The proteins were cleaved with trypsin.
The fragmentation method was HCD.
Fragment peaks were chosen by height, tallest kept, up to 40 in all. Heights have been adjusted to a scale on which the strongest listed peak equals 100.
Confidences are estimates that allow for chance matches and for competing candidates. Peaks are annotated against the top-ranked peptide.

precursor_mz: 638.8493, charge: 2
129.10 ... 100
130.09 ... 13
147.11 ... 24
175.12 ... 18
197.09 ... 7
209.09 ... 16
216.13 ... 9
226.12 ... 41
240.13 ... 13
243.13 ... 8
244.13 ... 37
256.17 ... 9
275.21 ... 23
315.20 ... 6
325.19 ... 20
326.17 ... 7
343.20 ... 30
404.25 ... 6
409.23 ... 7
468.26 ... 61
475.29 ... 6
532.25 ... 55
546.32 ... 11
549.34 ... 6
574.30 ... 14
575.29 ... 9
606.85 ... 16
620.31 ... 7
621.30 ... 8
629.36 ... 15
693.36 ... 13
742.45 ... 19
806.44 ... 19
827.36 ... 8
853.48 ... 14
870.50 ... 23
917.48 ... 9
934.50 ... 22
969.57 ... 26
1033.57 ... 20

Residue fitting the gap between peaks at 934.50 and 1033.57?
The gap equals 99.07 and corresponds to valine (V), which has a residue mass of 99.07.

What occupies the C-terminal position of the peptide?
K (lysine).

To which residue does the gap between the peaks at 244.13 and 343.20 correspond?
The residue mass of valine (V) is 99.07, which matches the gap of 99.07.

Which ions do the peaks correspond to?
y_1 147.11, y_2 275.21, y_3 404.25, y_4 475.29, y_5 546.32, y_6 693.36, y_7 806.44, y_8 934.50, y_9 1033.57, b_2 244.13, b_3 343.20, y_1-H2O 129.10, y_1-NH3 130.09, y_6-CH4SO 629.36, y_7-CH4SO 742.45, y_8-CH4SO 870.50, y_8-NH3 917.48, y_9-CH4SO 969.57, b_2-H2O 226.12, b_3-H2O 325.19, b_3-NH3 326.17, a_2 216.13, a_3 315.20, parent-CH4SO(2+) 606.85

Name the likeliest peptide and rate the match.
DKVQLM(+15.99)AAEKK
Conf.: firm, 99%

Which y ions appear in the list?
y1, y2, y3, y4, y5, y6, y7, y8 and y9.

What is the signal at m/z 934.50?
Ion: y_8. m/z: 934.50. Corresponds to the last 8 residues (QLMAAEKK), charge 1+.

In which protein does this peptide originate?
E3 ubiquitin-protein ligase BRE1A (RNF20, Q5VTR2), residues 659 to 669.